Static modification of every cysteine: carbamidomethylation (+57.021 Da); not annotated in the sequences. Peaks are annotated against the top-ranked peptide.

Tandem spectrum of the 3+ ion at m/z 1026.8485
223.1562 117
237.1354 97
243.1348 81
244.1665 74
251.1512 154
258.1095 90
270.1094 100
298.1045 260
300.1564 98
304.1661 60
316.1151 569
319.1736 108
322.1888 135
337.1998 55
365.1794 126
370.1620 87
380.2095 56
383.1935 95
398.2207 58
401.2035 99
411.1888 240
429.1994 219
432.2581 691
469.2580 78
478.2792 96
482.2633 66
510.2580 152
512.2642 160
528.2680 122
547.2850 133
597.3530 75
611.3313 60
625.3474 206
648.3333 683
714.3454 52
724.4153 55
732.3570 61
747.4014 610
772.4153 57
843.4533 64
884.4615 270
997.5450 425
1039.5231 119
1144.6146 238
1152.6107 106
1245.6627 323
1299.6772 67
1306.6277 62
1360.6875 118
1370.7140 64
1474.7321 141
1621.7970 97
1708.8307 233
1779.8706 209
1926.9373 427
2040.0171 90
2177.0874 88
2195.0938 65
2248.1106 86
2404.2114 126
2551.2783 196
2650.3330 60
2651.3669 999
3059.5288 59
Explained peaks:
mz,ion
319.1736,y3 +SGR
432.2581,y4 +L
547.2850,y5 +D
648.3333,y6 +T
747.4014,y7 +V
884.4615,y8 +H
997.5450,y9 +I
1144.6146,y10 +F
1245.6627,y11 +T
1360.6875,y12 +D
1474.7321,y13 +N
1621.7970,y14 +F
1708.8307,y15 +S
1779.8706,y16 +A
1926.9373,y17 +F
2040.0171,y18 +I
2177.0874,y19 +H
2248.1106,y20 +A
2404.2114,y22 +GV
2551.2783,y23 +F
2650.3330,y24 +V
316.1151,b3 +EGE
429.1994,b4 +L
528.2680,b5 +V
732.3570,b7 +FG
1039.5231,b10 +VAH
1152.6107,b11 +I
1299.6772,b12 +F
1370.7140,b13 +A
2195.0938,b20
298.1045,b3-H2O
411.1888,b4-H2O
510.2580,b5-H2O
714.3454,b7-H2O
401.2035,a4
223.1562,internal-HI-CO
237.1354,internal-HV
243.1348,internal-EL
251.1512,internal-HI
300.1564,internal-GEL
304.1661,internal-VFG
322.1888,internal-AHI
398.2207,internal-HIF
469.2580,internal-AHIF
Putative peptide: EGELVFGVAHIFASFNDTFIHVTDLSGR - secure, 99%
Chemical formula: C141H208N36O42; Cleavages seen: 23 of 27; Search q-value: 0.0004; Protein: 40S ribosomal protein S11 (PF3D7_0516200, A0A5K1K925); Position in protein: 23-50; Observed mass: 3077.524 Da

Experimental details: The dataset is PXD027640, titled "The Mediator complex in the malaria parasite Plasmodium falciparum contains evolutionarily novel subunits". The biological source of the sample is Plasmodium falciparum 3D7. The study asks whether Plasmodium falciparum has a Mediator complex. It identifies interaction partners of the conserved Mediator subunit PfMed31 by co-immunoprecipitation of HA-tagged PfMed31 from parasites, followed by mass spectrometry. Only one pull-down run is deposited. Sample details: strain: 3D7; genotype: PfMed31 HA-tagged; treatment: bait: PfMed31-HA. Proteins were subjected to digestion with trypsin. Acquisition was done on Q Exactive.